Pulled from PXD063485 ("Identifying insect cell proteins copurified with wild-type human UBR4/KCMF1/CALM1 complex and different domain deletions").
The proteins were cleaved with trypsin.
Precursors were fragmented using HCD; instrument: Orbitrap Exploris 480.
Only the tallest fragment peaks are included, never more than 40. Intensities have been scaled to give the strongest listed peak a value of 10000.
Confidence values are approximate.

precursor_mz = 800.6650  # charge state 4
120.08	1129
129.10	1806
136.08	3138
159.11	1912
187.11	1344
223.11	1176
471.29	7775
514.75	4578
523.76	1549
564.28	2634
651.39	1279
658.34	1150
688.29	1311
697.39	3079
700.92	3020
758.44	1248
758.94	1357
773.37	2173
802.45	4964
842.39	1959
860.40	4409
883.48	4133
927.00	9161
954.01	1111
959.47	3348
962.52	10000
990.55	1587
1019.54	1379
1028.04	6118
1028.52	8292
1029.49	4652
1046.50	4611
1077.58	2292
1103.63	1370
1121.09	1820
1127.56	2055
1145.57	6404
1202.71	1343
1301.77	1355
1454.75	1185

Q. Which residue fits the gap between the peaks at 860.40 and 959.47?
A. Observed 99.07, residue mass 99.07, matched to valine (V).

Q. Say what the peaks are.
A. 159.11: y3++, 471.29: y5, 697.39: y7, 990.55: y9, 1103.63: y10, 1202.71: y11, 1301.77: y12, 651.39: y12++, 700.92: y13++, 758.44: y14++, 883.48: y16++, 927.00: y17++, 962.52: y18++, 1028.04: y19++, 1077.58: y20++, 1121.09: y21++, 658.34: b6, 773.37: b7, 860.40: b8, 959.47: b9, 1046.50: b10, 523.76: b10++, 1145.57: b11, 129.10: y1-H2O, 954.01: y18-NH3++, 1019.54: y19-NH3++, 842.39: b8-H2O, 514.75: b10-H2O++, 1127.56: b11-H2O, 564.28: b11-H2O++, 187.11: int. SV, 136.08: immonium Y, 758.94: y14++ isotope

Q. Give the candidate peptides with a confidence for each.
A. KGETLEDSVSVMASYSDVVVLRHPEPGAVK
How sure: 0.99

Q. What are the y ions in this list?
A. y3, y5, y7, y9, y10, y11, y12, y13, y14, y16, y17, y18, y19, y20 and y21.

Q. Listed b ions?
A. b6, b7, b8, b9, b10 and b11.